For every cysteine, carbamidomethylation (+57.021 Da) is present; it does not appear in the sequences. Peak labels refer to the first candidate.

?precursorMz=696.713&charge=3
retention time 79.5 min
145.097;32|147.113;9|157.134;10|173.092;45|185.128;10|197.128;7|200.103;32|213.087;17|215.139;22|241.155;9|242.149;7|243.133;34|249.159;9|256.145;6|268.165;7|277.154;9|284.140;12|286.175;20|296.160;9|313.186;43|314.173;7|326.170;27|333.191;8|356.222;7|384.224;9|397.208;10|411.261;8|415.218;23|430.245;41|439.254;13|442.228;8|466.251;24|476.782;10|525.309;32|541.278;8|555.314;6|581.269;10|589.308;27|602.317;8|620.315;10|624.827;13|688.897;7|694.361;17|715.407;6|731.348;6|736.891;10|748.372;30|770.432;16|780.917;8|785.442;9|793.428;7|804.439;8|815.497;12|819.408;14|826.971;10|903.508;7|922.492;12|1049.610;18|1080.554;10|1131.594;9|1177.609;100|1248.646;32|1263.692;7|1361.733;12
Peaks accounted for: 147.113 (y1 +K) | 333.191 (y2 +W) | 430.245 (y3 +P) | 922.492 (y7) | 1080.554 (y9 +SA) | 1177.609 (y10 +P) | 589.308 (y10^2) | 1248.646 (y11 +A) | 624.827 (y11^2) | 1361.733 (y12 +L) | 780.917 (y14^2 +AQ) | 173.092 (b2 +TA) | 286.175 (b3 +I) | 415.218 (b4 +E) | 541.278 (y4-NH3) | 736.891 (y13-NH3^2) | 268.165 (b3-H2O) | 397.208 (b4-H2O) | 145.097 (a2) | 157.134 (AI-CO internal) | 185.128 (AI internal) | 200.103 (AQ internal) | 215.139 (IE-CO internal) | 242.149 (QL internal) | 243.133 (IE internal) | 256.145 (PW-CO internal) | 284.140 (PW internal) | 296.160 (AIE-H2O internal) | 313.186 (IAQ internal) | 314.173 (AIE internal) | 384.224 (AQLA internal) | 442.228 (EIAQ internal) | 620.315 (PSAHNI internal)
Suggested sequence: TAIEIAQLAPSAHNIQPWK
Conf.: 99%
Molecular formula: C95H150N26O27 | Bonds covered: 12 of 18 | Protein: Nitroreductase family protein (IGS65_002115, A0AAX1K3F2) | Organism: Streptococcus mutans | Residues whose order the peaks leave open: T1-A2, A6-Q7, S11-A12, H13-Q16

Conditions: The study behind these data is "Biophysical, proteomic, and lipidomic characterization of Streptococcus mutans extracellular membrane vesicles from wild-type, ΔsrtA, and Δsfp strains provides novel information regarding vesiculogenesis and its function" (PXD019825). The sample was sourced from Streptococcus mutans serotype C. Sample details: material: cytoplasmic membrane; medium: Terleckyj defined medium; genotype: sfp deletion. The peptides come from proteins digested with trypsin. These spectra were measured on Q Exactive HF.